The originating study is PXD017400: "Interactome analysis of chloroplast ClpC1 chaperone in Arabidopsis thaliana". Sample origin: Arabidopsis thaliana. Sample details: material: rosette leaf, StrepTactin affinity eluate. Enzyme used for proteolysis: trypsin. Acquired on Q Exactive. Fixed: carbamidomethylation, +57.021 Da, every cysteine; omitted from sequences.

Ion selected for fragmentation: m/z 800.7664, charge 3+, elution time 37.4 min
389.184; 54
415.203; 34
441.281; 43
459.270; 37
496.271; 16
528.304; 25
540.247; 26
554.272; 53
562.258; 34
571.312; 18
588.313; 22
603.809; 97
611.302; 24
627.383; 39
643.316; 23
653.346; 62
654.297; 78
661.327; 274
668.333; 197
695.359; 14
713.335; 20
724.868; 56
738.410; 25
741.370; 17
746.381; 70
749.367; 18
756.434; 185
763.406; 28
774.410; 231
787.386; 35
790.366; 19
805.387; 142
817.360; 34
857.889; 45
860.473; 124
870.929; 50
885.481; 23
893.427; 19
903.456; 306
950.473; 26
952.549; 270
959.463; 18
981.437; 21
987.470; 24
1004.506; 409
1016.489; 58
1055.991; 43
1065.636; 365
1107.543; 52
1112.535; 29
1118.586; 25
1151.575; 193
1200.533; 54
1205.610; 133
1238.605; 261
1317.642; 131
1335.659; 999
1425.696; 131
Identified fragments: 441.28 b5; 459.27 y4; 611.30 y11-NH3^2; 627.38 b7; 643.32 y6-H2O; 661.33 y6; 668.33 y12^2; 724.87 y13^2; 738.41 b8-H2O; 756.43 b8; 774.41 y7; 903.46 y8; 952.55 b10; 987.47 y9-NH3; 1004.51 y9; 1065.64 b11; 1151.58 y10; 1238.61 y11; 1317.64 y12-H2O; 1335.66 y12
ID: GKAALSVEPVLPSFTEIDSGNLR (firm)
Modifications: none
Chemical formula: C106H174N28O35
Theoretical neutral mass: 2399.2696 Da
Explained intensity: 70%
Bond coverage: 12 of 22
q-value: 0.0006